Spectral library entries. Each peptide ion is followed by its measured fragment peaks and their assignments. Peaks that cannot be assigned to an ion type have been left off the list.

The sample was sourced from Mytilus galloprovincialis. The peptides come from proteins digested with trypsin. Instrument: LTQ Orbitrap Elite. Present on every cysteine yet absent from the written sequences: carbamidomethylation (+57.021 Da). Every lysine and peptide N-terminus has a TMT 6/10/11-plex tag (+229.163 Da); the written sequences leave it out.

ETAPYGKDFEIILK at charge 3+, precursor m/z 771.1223
230.170	100	tag ion
331.217	12	a1
359.212	33	b1
376.275	38	y1
432.266	8	a2
460.260	30	b2
489.358	29	y2
503.301	19	a3
531.296	46	b3
602.444	40	y3
715.525	16	y4
791.414	10	b5
844.563	13	y5
991.631	16	y6
1596.819	14	b10
Assignment confidence: very high, 99%